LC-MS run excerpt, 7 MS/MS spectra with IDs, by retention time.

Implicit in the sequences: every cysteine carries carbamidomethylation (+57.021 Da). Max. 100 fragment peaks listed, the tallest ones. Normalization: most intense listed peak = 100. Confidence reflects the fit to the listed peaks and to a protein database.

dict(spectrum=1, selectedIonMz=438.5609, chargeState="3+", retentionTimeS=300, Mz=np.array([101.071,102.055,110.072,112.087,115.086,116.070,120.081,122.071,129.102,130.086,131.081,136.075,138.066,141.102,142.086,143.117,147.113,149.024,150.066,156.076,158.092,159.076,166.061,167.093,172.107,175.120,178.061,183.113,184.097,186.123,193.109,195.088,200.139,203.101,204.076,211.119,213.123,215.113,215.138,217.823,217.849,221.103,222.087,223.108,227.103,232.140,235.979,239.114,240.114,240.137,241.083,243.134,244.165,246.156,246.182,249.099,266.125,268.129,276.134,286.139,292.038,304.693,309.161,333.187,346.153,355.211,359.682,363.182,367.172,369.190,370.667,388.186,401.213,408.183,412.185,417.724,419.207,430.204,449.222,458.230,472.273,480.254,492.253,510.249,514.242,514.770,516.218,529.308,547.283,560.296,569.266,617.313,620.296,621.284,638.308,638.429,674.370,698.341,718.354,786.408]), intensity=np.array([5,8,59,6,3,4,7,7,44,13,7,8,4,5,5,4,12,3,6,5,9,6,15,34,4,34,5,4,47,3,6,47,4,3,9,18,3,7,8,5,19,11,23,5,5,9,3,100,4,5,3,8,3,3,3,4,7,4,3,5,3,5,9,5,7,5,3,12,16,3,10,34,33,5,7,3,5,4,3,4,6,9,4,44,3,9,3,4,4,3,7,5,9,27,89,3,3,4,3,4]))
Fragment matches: 175.120 = y_1 +R, 401.213 = y_3 +PE, 529.308 = y_4 +K, 786.408 = y_6 +EQ, 458.230 = y_7^2 +E, 514.770 = y_8^2 +L, 286.139 = b_2 +GK[Succinyl], 158.092 = y_1-NH3, 449.222 = y_7-H2O^2, 268.129 = b_2-H2O, 101.071 = imm. Q, 102.055 = imm. E, 112.087 = imm. R-NH3
Proposed peptide: GK[Succinyl]LEEQKPER
Certainty: strong
Other candidates: none in contention
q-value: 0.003

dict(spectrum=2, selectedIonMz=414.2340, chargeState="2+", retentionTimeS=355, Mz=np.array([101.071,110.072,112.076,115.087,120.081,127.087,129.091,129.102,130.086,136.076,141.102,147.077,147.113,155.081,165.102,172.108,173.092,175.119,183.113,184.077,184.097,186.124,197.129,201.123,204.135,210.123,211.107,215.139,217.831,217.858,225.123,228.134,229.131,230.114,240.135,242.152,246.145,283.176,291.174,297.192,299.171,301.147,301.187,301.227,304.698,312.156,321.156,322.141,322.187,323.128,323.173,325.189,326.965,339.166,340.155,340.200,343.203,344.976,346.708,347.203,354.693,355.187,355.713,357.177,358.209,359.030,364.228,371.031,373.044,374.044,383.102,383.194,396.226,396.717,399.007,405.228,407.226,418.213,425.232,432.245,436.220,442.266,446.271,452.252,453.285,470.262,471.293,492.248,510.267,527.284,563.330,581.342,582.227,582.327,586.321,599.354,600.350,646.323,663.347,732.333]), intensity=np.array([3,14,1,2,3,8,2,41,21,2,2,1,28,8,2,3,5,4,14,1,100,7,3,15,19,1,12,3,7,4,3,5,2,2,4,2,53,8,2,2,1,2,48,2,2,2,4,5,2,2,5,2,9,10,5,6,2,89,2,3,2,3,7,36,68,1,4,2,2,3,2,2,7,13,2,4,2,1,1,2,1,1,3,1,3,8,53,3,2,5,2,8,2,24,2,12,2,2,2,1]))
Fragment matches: 147.113 = y_1 +K, 204.135 = y_2 +G, 301.187 = y_3 +P, 358.209 = y_4 +G, 471.293 = y_5 +L, 599.354 = y_6 +Q, 357.177 = b_2 +K[Succinyl]Q, 470.262 = b_3 +L, 527.284 = b_4 +G, 129.102 = y_1-H2O, 130.086 = y_1-NH3, 186.124 = y_2-H2O, 283.176 = y_3-H2O, 340.200 = y_4-H2O, 582.327 = y_6-NH3, 339.166 = b_2-H2O, 340.155 = b_2-NH3, 452.252 = b_3-H2O, 663.347 = b_6-H2O, 201.123 = a_1, 442.266 = a_3, 405.228 = p-H2O^2, 299.171 = internal QLG, 325.189 = internal LGPG, 396.226 = internal QLGP, 101.071 = imm. Q
Proposed peptide: K[Succinyl]QLGPGK
Certainty: very strong
Other candidates: none in contention
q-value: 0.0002

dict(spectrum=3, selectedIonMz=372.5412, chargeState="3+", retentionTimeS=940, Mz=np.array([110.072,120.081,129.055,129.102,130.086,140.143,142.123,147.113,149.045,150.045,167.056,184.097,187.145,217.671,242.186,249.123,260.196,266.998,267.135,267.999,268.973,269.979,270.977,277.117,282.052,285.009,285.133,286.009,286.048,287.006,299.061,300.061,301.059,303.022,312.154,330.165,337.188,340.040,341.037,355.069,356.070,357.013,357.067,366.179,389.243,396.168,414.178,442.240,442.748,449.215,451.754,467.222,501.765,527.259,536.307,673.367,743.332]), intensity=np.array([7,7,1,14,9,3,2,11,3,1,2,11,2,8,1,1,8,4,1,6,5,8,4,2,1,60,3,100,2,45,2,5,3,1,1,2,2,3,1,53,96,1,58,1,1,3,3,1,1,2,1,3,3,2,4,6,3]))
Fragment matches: 147.113 = y_1 +K, 260.196 = y_2 +L, 389.243 = y_3 +E, 536.307 = y_4 +F, 673.367 = y_5 +H, 337.188 = y_5^2, 501.765 = y_7^2 +TK[Succinyl], 129.102 = y_1-H2O, 130.086 = y_1-NH3, 242.186 = y_2-H2O, 442.240 = y_6-H2O^2, 187.145 = a_2, 110.072 = imm. H, 120.081 = imm. F
Proposed peptide: ITK[Succinyl]HFELK
Certainty: strong
Other candidates: none in contention
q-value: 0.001

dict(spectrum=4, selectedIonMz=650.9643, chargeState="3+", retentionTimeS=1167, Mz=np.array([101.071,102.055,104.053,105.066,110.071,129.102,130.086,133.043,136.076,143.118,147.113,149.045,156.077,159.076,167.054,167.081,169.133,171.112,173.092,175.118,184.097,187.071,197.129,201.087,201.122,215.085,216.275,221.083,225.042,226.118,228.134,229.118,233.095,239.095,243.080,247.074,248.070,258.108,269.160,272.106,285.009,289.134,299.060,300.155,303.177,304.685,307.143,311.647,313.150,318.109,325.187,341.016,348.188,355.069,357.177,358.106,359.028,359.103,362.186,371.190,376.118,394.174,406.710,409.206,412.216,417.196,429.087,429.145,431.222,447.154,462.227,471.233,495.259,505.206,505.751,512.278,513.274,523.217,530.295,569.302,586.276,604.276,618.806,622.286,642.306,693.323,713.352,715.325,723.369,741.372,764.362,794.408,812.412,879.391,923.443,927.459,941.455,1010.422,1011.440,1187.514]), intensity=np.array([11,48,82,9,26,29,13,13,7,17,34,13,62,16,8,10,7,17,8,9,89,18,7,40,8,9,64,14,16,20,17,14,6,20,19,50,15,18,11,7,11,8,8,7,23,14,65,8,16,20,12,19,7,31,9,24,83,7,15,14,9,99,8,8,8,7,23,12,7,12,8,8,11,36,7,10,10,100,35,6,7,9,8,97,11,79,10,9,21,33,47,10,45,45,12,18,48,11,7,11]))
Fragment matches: 147.113 = y_1 +K, 307.143 = y_2 +C, 394.174 = y_3 +S, 523.217 = y_4 +E, 622.286 = y_5 +V, 311.647 = y_5^2, 693.323 = y_6 +A, 764.362 = y_7 +A, 879.391 = y_8 +D, 1010.422 = y_9 +M, 197.129 = b_2 +VP, 325.187 = b_3 +Q, 412.216 = b_4 +S, 513.274 = b_5 +T, 741.372 = b_6 +K[Succinyl], 371.190 = b_6^2, 812.412 = b_7 +A, 406.710 = b_7^2, 941.455 = b_8 +E, 471.233 = b_8^2, 1187.514 = b_10 +MD, 129.102 = y_1-H2O, 130.086 = y_1-NH3, 289.134 = y_2-H2O, 505.206 = y_4-H2O, 604.276 = y_5-H2O, 495.259 = b_5-H2O, 723.369 = b_6-H2O, 362.186 = b_6-H2O^2, 794.408 = b_7-H2O, 923.443 = b_8-H2O, 462.227 = b_8-H2O^2, 169.133 = a_2, 143.118 = internal AV-CO, 159.076 = internal DA-CO, 171.112 = internal AV, 173.092 = internal AE-CO, 187.071 = internal DA, 201.087 = internal AE, 201.122 = internal VE-CO, 226.118 = internal PQ, 229.118 = internal VE, 247.074 = internal MD, 248.070 = internal SC, 258.108 = internal DAA, 300.155 = internal K[Succinyl]A, 313.150 = internal PQS, 318.109 = internal MDA, 357.177 = internal DAAV, 358.106 = internal EMD-H2O, 376.118 = internal EMD, 417.196 = internal STK[Succinyl], 447.154 = internal AEMD, 642.306 = internal PQSTK[Succinyl], 101.071 = imm. Q, 102.055 = imm. E, 104.053 = imm. M, 133.043 = imm. C(cam)
Proposed peptide: VPQSTK[Succinyl]AEMDAAVESCK
Certainty: strong
Other candidates: none in contention
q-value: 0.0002

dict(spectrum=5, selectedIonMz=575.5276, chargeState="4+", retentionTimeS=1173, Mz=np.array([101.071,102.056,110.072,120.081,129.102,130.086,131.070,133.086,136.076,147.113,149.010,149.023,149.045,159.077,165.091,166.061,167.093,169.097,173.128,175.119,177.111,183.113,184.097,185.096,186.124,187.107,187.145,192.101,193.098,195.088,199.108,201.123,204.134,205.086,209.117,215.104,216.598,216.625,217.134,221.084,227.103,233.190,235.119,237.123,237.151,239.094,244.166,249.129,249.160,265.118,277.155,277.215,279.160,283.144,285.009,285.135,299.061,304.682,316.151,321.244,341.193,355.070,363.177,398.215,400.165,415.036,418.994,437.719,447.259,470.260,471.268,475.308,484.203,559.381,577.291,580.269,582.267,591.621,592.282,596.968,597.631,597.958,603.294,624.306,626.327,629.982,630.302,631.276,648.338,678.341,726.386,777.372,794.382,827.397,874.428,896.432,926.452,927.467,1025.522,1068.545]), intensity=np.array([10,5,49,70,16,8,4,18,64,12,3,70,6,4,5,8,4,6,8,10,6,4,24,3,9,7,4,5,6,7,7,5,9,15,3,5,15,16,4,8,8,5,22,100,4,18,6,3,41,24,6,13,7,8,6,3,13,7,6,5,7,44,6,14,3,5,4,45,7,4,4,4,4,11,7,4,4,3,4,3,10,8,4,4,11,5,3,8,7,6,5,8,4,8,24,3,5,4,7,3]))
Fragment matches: 147.113 = y_1 +K, 204.134 = y_2 +G, 341.193 = y_3 +H, 398.215 = y_4 +G, 626.327 = y_5 +K[Succinyl], 1068.545 = y_10, 827.397 = y_15^2, 265.118 = b_2 +TY, 129.102 = y_1-H2O, 130.086 = y_1-NH3, 186.124 = y_2-H2O, 187.107 = y_2-NH3, 237.123 = a_2, 400.165 = internal HFD, 101.071 = imm. Q, 110.072 = imm. H, 120.081 = imm. F, 136.076 = imm. Y
Proposed peptide: TYFPHFDVSHGSAQVK[Succinyl]GHGK
Certainty: very strong
Other candidates: none in contention
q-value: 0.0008

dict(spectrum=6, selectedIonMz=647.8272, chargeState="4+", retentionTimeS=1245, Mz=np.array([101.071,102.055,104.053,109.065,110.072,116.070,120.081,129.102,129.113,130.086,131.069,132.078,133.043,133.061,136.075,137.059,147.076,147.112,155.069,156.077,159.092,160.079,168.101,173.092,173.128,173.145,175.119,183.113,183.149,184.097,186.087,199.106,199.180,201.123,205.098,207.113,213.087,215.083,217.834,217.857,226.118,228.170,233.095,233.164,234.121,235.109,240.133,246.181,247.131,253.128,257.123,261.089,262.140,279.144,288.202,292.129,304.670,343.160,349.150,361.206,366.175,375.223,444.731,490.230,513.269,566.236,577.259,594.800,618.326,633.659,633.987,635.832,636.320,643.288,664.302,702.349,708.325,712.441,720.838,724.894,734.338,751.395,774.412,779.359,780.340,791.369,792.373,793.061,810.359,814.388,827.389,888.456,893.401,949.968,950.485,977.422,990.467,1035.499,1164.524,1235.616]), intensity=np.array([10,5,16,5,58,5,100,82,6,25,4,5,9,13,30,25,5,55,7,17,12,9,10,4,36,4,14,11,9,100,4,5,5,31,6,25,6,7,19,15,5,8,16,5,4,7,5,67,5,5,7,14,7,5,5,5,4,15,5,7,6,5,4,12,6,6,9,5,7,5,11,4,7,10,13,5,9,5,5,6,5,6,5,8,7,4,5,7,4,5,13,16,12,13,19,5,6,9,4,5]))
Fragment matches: 147.112 = y_1 +K, 246.181 = y_2 +V, 361.206 = y_3 +D, 751.395 = y_6 +YQV, 888.456 = y_7 +H, 444.731 = y_7^2, 618.326 = y_10^2 +PIH, 724.894 = y_13^2 +GGV, 949.968 = y_17^2, 633.659 = y_17^3, 201.123 = b_2 +IS, 129.102 = y_1-H2O, 130.086 = y_1-NH3, 228.170 = y_2-H2O, 183.113 = b_2-H2O, 173.128 = a_2, 343.160 = internal QVD, 349.150 = internal SFN, 490.230 = internal FNK[Succinyl], 577.259 = internal SFNK[Succinyl], 101.071 = imm. Q, 102.055 = imm. E, 110.072 = imm. H, 120.081 = imm. F, 136.075 = imm. Y
Proposed peptide: ISFNK[Succinyl]PESHGGVPIHHYQVDVK
Certainty: strong
Other candidates: none in contention
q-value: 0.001

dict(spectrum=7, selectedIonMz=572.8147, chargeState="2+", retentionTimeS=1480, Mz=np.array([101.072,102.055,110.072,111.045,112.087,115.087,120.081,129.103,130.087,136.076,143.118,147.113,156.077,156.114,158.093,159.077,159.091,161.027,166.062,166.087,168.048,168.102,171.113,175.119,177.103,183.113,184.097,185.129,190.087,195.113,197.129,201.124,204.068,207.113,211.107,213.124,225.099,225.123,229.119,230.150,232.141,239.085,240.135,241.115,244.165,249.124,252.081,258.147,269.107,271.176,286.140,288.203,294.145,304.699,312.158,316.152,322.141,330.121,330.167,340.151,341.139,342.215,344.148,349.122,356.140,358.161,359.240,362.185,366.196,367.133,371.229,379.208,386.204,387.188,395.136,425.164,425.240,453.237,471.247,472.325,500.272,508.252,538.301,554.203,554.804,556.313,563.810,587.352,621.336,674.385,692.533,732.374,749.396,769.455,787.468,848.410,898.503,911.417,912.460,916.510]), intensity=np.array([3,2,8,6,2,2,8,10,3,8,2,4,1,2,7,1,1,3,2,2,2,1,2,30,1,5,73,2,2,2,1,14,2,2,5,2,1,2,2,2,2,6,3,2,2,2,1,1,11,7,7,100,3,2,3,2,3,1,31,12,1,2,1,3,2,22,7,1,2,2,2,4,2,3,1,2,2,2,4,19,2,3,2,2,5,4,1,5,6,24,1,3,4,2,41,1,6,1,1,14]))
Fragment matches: 175.119 = y_1 +R, 288.203 = y_2 +L, 359.240 = y_3 +A, 472.325 = y_4 +I, 587.352 = y_5 +D, 674.385 = y_6 +S, 787.468 = y_7 +L, 916.510 = y_8 +E, 358.161 = b_2 +K[Succinyl]E, 471.247 = b_3 +L, 158.093 = y_1-NH3, 271.176 = y_2-NH3, 342.215 = y_3-NH3, 769.455 = y_7-H2O, 898.503 = y_8-H2O, 340.151 = b_2-H2O, 341.139 = b_2-NH3, 453.237 = b_3-H2O, 201.124 = a_1, 330.167 = a_2, 563.810 = p-H2O^2, 185.129 = internal IA, 229.119 = internal DI, 316.152 = internal LSD, 387.188 = internal SDIA, 102.055 = imm. E, 112.087 = imm. R-NH3
Proposed peptide: K[Succinyl]ELSDIALR
Certainty: very strong
Other candidates: none in contention
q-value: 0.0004

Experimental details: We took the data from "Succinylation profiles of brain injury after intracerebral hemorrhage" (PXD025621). The sample material stems from Mus musculus. Brain tissue lysed in urea buffer with nicotinamide and trichostatin A, trypsin-digested, succinyllysine peptides enriched with antibody beads, C18 ZipTip desalting; EASY-nLC 1200 reverse-phase gradient, Q Exactive HF(-X) data-dependent HCD, label-free quantification. Sample details: strain: C57BL/6; material: brain tissue; treatment: sham (saline injection); time: 3 days after surgery; extract: succinyllysine-enriched peptides. Enzymatic digestion was performed using trypsin. Tandem mass spectra were obtained on Q Exactive HF by means of HCD fragmentation.